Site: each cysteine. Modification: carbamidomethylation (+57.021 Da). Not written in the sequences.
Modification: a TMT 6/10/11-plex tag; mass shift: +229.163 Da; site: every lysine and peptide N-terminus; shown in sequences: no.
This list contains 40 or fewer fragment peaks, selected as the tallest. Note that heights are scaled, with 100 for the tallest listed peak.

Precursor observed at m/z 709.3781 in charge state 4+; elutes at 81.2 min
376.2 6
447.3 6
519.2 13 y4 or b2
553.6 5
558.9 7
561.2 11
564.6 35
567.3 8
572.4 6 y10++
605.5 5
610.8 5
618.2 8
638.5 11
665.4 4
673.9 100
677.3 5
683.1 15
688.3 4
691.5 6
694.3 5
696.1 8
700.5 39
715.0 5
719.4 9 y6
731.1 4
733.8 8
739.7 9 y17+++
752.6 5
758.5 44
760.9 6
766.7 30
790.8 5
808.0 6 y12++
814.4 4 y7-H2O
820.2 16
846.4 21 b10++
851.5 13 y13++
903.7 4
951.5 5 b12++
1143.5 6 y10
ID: CEVLCNQSNKPITLTVEQSR, probability 0.90
Elemental formula: C113[13C]8H206N32[15N]2O39S2
Mass error: +0.0 ppm
Bond coverage: 6 of 19
Protein match: Transmembrane 9 superfamily member 4 (Tm9sf4, Q8BH24)
Position in protein: 100-119
Precursor neutral mass: 2833.483 Da

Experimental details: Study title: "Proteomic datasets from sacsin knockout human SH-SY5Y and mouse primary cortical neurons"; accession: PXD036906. This one is from Mus musculus. The sample was digested using trypsin. Method used for fragmentation: CID. MS2 resolution: low (0.5 m/z tolerance).